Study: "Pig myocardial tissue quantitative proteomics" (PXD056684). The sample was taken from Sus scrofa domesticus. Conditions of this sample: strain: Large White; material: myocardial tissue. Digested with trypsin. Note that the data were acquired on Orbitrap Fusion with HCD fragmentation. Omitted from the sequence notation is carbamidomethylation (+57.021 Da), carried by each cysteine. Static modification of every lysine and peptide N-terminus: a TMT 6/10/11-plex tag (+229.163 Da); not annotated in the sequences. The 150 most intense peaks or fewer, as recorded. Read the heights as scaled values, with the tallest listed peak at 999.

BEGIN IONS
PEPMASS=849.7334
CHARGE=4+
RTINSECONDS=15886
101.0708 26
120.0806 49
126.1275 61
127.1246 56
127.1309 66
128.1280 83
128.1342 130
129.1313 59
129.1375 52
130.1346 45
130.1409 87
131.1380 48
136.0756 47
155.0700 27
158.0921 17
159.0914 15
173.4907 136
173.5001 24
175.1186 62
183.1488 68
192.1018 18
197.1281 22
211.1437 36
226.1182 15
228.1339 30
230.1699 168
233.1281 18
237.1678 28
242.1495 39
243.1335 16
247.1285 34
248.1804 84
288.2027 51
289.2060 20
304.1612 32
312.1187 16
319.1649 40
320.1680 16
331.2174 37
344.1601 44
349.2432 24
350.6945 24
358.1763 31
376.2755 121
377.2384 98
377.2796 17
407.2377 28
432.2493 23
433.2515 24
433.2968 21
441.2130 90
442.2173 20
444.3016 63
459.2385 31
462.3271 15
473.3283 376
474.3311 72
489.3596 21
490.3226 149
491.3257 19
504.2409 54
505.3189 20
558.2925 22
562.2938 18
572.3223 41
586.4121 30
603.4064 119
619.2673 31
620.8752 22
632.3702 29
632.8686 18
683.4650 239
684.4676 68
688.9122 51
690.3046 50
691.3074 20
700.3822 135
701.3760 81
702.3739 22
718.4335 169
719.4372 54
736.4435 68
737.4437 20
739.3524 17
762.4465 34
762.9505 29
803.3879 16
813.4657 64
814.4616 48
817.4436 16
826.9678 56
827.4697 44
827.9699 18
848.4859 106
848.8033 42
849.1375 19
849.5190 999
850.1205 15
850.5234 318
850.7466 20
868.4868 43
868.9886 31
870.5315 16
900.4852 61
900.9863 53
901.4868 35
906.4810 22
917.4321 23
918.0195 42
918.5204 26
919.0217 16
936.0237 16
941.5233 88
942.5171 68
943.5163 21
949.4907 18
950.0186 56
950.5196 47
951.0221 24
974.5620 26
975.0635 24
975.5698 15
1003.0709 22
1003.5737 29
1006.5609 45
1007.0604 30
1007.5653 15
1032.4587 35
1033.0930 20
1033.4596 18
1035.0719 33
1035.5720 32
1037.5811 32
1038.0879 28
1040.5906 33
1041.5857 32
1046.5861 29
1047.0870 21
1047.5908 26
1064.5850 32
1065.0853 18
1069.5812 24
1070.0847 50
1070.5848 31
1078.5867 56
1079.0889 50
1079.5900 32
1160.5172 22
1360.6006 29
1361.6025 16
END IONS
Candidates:
* TIPYSDKLFEM[Oxidation]VLGSPPYTVPLPK (high, 99%)
Elemental formula: C152[13C]12H258N29[15N]3O42S
Monoisotopic mass: 3394.9071 Da
Share of listed intensity explained: 38%
Cleavages seen: 16 of 23
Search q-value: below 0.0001
Residues whose order the peaks leave open: P3-D6, P16-V20
Identified fragments: 376.2755 y1 +K, 473.3283 y2 +P, 237.1678 y2++, 586.4121 y3 +L, 683.4650 y4 +P, 620.8752 y9++, 331.2174 b1 +T, 444.3016 b2 +I, 906.4810 b6, 632.3702 b7++ +K, 688.9122 b8++ +L, 762.4465 b9++ +F, 826.9678 b10++ +E, 900.4852 b11++ +M[Oxidation], 950.0186 b12++ +V, 1006.5609 b13++ +L, 1035.0719 b14++ +G, 1078.5867 b15++ +S, 1069.5812 b15-H2O++, 1070.0847 b15-NH3++, 358.1763 int. PPY, 558.2925 int. PPYTV, 120.0806 Imm-F, 136.0756 Imm-Y, 230.1699 intact tag, 126.1275 tag reporter, 127.1246 tag reporter, 127.1309 tag reporter, 128.1280 tag reporter, 128.1342 tag reporter, 129.1313 tag reporter, 129.1375 tag reporter, 130.1346 tag reporter, 130.1409 tag reporter, 131.1380 tag reporter, 377.2796 y1 iso1, 474.3311 y2 iso1, 632.8686 b7++ iso1, 684.4676 y4 iso1, 762.9505 b9++ iso1, 827.4697 b10++ iso1, 827.9699 b10++ iso2, 900.9863 b11++ iso1, 901.4868 b11++ iso2, 950.5196 b12++ iso1, 951.0221 b12++ iso2, 1007.0604 b13++ iso1, 1007.5653 b13++ iso2, 1035.5720 b14++ iso1, 1070.5848 b15-NH3++ iso1, 1079.0889 b15++ iso1, 1079.5900 b15++ iso2